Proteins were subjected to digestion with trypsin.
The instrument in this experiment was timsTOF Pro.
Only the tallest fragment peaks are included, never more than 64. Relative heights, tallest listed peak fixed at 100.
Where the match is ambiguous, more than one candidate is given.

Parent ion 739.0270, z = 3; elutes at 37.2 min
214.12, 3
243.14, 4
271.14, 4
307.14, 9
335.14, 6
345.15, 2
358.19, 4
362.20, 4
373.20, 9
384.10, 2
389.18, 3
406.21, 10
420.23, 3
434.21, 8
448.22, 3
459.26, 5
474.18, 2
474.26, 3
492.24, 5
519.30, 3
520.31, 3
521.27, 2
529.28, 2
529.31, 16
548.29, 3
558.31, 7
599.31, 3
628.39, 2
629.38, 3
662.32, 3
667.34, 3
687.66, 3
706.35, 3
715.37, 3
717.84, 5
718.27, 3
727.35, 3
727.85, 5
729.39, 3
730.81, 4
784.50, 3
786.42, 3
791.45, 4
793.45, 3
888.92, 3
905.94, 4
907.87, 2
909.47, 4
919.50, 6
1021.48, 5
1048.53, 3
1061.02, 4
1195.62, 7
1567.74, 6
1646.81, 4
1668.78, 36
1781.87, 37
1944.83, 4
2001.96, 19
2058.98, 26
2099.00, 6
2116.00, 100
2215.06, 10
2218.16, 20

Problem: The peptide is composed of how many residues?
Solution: Peptide length = 19 residues.

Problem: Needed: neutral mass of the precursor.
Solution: That works out to 2214.059 Da: (m/z − 1.00728) × 3.

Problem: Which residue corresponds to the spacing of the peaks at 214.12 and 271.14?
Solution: The spacing comes out at 57.02. That corresponds to glycine (G), residue mass 57.02.

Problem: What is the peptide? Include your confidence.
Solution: VGGGYLTNEEFEQYVRPEK [secure]

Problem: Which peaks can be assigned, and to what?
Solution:
y18: 2116.00
y14: 1781.87
y13: 1668.78
y17: 2058.98
y16: 2001.96
y4: 529.31
a5: 406.21
parent: 2215.06
y3: 373.20
b5: 434.21
y9: 1195.62
internal GGGY: 335.14
y7: 919.50
y18-17: 2099.00
y12: 1567.74
y17-17^2+: 1021.48
y11^2+ iso1: 727.85
y6: 791.45
b4: 271.14
y11^2+: 727.35
y8: 1048.53
b3: 214.12
internal TNEE: 474.18
b6-18: 529.28